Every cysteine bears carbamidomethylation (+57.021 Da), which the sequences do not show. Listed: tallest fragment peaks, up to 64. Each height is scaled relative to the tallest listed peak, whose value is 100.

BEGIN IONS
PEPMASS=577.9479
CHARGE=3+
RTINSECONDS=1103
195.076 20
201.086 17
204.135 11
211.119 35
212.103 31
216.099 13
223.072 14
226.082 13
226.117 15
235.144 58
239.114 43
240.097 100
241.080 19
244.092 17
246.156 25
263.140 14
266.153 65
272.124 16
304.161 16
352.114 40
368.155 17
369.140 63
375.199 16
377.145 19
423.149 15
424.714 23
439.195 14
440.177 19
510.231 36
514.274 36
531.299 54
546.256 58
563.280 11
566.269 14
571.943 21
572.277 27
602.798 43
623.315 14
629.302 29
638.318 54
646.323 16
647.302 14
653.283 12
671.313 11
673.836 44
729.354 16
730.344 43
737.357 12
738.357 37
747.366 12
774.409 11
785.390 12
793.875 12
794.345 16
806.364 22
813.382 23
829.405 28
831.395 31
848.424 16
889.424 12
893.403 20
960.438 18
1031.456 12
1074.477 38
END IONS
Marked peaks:
240.10  b2-NH3
266.15  y4^2
369.14  b3-NH3
546.26  y9^2
638.32  y11^2
531.30  y4
673.84  y12^2
730.34  y6-NH3
239.11  b2-H2O
602.80  y10^2
1074.48  y9-NH3
738.36  y13^2
510.23  b5-H2O
514.27  y4-NH3
831.40  y7-NH3
629.30  y5-NH3
572.28  p-H2O^3 M+1
424.71  y7^2
571.94  p-H2O^3
440.18  b4-NH3
960.44  y8-NH3
244.09  internal-NE
201.09  internal-EA
368.16  b3-H2O
304.16  y2
272.12  internal-EAA
848.42  y7
646.32  y5
623.32  b6-H2O
439.20  b4-H2O
226.08  internal-NE-H2O
216.10  internal-NE-CO
747.37  y6
793.88  y14-NH3^2
737.36  b7-H2O
Possible peptides:
1. QQEAAINETTDARER [near certain]
Monoisotopic mass: 1730.8184 Da; Order not fixed by the main ion series: N7-E8, A12-R13, E14-R15

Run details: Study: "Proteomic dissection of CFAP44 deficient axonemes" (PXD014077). The sample was prepared from Leishmania mexicana MHOM/GT/2001/U1103. Sample details: strain: MHOM/GT/2001/U1103 Cas9 T7; material: flagellar skeletons (axonemes) of promastigotes; genotype: parental (Cas9 T7); extract: detergent- and salt-insoluble flagellar skeleton fraction. Proteins were proteolysed with trypsin. Precursors were fragmented using HCD; instrument: Q Exactive.